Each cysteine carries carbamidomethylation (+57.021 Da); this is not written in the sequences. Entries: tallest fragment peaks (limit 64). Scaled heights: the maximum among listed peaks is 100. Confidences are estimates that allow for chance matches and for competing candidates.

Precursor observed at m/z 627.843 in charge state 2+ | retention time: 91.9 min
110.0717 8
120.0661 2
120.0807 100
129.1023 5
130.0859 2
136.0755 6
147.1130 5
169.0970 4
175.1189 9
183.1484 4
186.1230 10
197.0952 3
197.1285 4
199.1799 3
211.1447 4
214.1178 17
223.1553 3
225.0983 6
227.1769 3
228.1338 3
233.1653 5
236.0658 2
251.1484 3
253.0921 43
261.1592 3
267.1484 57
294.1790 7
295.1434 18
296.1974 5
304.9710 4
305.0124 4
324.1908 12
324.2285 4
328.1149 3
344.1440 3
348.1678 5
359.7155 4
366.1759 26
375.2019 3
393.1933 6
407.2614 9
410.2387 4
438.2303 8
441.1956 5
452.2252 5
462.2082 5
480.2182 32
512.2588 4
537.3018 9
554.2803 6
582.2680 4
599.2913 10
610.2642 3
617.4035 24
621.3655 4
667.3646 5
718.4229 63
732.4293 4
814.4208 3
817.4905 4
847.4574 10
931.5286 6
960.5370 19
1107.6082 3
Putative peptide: FFLDDPILFK, secure, 99%
Elemental formula: C64H91N11O15
Theoretical neutral mass: 1253.6696 Da
Share of listed intensity explained: 42%
Cleavages seen: 8 of 9
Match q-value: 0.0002
Measured neutral mass: 1253.671 Da
Residues whose order the peaks leave open: P6-I7
Annotation: F immonium 120.0807 | y1-H2O 129.1023 | y1-NH3 130.0859 | y1 147.1130 | a2 267.1484 | y2 294.1790 | b2 295.1434 | int. PIL 324.2285 | int. DDP 328.1149 | int. LDD 344.1440 | y3 407.2614 | int. LDDP 441.1956 | y5 617.4035 | y6 732.4293 | y7 847.4574 | y8 960.5370 | y9 1107.6082

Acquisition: For digestion, trypsin was used. Spectra were acquired by HCD fragmentation; the instrument was Q Exactive HF-X.